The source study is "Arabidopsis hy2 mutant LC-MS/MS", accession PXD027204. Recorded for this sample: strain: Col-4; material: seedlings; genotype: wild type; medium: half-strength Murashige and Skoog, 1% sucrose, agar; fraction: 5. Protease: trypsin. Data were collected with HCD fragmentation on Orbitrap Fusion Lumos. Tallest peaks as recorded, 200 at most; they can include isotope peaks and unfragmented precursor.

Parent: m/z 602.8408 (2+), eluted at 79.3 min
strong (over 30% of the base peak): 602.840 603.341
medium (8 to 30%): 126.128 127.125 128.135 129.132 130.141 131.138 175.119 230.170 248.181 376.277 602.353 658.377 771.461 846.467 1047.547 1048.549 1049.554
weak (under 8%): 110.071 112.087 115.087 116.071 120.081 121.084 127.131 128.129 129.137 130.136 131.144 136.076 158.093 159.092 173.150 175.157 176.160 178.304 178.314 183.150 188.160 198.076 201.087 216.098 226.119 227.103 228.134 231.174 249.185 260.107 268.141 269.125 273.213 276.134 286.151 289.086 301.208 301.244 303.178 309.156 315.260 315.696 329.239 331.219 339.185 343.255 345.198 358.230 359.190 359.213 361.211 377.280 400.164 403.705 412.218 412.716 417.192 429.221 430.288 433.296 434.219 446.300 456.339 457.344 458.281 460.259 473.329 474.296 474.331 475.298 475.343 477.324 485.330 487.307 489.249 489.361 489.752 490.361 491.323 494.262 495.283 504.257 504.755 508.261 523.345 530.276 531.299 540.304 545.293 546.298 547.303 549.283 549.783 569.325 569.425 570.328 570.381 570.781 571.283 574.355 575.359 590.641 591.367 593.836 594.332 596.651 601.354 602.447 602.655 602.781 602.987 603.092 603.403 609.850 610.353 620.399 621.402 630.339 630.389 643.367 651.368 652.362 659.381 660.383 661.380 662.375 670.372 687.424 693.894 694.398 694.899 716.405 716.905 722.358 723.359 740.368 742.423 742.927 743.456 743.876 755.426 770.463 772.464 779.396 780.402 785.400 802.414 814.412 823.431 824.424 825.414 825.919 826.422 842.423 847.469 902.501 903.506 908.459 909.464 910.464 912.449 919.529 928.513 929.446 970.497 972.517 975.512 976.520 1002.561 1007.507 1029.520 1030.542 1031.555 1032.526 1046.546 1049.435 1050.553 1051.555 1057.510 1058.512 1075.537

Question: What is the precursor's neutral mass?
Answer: Multiplying (m/z − 1.00728) by 2 gives a neutral mass of 1203.667 Da.

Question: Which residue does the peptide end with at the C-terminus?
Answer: The residue is arginine (R).

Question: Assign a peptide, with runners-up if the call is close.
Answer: (+229.16)-EWLLMQR
How sure: 99%

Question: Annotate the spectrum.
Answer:
602.84	prec(2+)
603.34	prec(2+)+i
131.14	tag reporter
129.13	tag reporter
130.14	tag reporter
230.17	tag ion
771.46	b4
658.38	b3
128.14	tag reporter
127.13	tag reporter
126.13	tag reporter
175.12	y1
846.47	y6
359.21	b1
902.50	b5
772.46	b4+i
545.29	b2
659.38	b3+i
847.47	y6+i
286.15	y2-NH3
331.22	a1
903.51	b5+i
660.38	b3+2i
547.30	y4
417.19	y3-NH3
594.33	prec-NH3(2+)
158.09	y1-NH3
530.28	y4-NH3
593.84	prec-H2O(2+)
303.18	y2
434.22	y3
546.30	b2+i
130.14	tag reporter
231.17	tag ion+i
131.14	tag reporter
128.13	tag reporter
127.13	tag reporter
159.09	immonium W
112.09	immonium R-NH3
129.14	tag reporter
643.37	y5-NH3

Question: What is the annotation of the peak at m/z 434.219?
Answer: It is y3 at m/z 434.219: the last 3 residues (MQR), charge 1+.

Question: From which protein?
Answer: ABC transporter G family member 36 (ABCG36, Q9XIE2), residues 531 to 537 (shared; other genes: 1).